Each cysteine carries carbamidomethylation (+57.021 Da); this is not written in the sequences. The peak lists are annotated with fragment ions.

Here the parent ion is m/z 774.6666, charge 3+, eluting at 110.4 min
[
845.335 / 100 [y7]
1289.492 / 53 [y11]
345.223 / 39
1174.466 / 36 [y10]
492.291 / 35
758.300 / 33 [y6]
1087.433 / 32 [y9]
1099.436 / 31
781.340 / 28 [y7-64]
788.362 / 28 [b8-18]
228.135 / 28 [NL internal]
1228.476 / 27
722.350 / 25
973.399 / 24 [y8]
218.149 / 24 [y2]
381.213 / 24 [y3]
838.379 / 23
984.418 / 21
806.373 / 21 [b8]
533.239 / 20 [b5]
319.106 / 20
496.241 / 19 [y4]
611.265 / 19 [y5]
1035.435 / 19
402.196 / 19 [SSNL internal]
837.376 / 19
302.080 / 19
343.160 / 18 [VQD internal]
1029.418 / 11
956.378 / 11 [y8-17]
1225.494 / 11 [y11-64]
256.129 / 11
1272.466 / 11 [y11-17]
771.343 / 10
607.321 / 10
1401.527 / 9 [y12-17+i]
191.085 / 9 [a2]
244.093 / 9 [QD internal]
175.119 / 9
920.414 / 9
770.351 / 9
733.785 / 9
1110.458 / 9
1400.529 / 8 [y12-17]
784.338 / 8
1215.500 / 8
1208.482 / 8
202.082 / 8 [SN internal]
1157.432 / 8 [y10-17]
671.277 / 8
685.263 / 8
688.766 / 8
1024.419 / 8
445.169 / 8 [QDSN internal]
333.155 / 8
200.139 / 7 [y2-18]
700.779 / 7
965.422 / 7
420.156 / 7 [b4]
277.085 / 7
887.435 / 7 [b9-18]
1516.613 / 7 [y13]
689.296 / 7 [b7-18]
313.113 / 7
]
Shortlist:
#1 MSSNLSSVVQDSNQSM[Oxidation]DDYAK (0.99)
Modifications: oxidation on M16 | Monoisotopic mass: 2320.9788 Da | Matched intensity: 59% | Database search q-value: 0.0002 | Measured neutral mass: 2320.978 Da | Order taken from the database: M1-N4, S6-V8, V9-Q10, A20-K21
Apparently also in the isolation window: GNM[Oxidation]EDM[Oxidation]DDDFGLR/2 at m/z 773.79, with y1 at 175.12; b3 at 319.11; y3 at 345.22; y4 at 492.29; y5 at 607.32; y6 at 722.35; y7 at 837.38; y9 at 1099.44; y10 at 1228.48

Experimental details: Sample details: organism: Helicobacter pylori. Proteolysis: trypsin.